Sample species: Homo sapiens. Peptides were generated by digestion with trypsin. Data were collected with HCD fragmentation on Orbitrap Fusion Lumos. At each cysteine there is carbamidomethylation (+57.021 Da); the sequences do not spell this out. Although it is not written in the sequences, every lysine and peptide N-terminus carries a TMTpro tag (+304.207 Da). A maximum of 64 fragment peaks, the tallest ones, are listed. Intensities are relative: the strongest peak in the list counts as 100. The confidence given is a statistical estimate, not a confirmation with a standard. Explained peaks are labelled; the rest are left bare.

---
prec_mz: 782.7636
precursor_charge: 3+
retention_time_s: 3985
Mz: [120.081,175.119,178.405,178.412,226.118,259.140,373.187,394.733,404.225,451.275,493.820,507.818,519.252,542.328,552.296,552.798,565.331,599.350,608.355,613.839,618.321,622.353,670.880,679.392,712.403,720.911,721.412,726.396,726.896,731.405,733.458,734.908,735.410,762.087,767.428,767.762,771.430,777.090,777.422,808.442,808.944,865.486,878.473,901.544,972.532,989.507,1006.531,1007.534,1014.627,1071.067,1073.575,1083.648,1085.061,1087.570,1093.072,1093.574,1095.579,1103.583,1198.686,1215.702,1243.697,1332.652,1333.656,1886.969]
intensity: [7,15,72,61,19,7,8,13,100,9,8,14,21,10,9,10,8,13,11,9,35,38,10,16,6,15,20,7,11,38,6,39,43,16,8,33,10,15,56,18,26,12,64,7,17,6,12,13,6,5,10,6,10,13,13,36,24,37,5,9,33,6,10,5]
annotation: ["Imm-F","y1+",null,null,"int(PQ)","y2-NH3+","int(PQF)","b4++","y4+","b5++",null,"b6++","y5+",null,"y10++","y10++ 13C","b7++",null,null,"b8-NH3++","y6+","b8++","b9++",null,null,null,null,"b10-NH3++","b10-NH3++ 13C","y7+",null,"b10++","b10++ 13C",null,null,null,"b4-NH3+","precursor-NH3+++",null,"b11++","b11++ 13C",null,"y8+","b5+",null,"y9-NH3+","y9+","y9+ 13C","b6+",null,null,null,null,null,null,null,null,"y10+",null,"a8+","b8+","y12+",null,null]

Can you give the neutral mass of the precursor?
2345.269 Da, which is the difference m/z − 1.00728 multiplied by 3.

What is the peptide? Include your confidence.
RPTELLS[+27.9949]NPQFIVDGATR
Probability correct: 90%

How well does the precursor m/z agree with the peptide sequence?
With a calculated m/z of 782.7627, the error comes to +1.1 ppm.